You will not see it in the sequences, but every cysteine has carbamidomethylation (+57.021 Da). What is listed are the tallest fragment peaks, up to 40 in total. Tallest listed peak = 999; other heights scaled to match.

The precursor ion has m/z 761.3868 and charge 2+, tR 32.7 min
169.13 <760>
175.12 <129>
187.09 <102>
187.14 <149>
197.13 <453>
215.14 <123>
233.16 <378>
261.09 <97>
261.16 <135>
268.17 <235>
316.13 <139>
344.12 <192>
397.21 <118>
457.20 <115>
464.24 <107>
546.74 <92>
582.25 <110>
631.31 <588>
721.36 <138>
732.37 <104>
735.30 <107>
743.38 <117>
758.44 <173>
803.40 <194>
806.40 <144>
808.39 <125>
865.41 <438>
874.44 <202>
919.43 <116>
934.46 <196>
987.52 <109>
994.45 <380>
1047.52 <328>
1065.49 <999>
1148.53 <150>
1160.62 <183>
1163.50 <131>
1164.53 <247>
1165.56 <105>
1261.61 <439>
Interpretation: FLPVAEGSGMGSLEK
Estimated probability: 99%
Modified residues: none | Chemical formula: C67H108N16O22S | Calculated monoisotopic mass: 1520.7545 Da | Precursor error: +3.0 ppm | Share of listed intensity explained: 57% | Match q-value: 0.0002
Fragment matches:
- 721.36: y7
- 808.39: y8
- 865.41: y9
- 994.45: y10
- 1065.49: y11
- 1261.61: y13
- 631.31: y13++
- 261.16: b2
- 233.16: a2
- 169.13: int(PV-CO)
- 197.13: int(PV)
- 268.17: int(PVA)
- 397.21: int(PVAE)

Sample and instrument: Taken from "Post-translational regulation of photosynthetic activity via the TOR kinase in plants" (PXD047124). The sample originates from Nicotiana benthamiana. The sample: material: leaf; treatment: AZD-8055 (TOR inhibitor); dose: 10 µM. Cleavage enzyme: trypsin. Acquired on Q Exactive with HCD.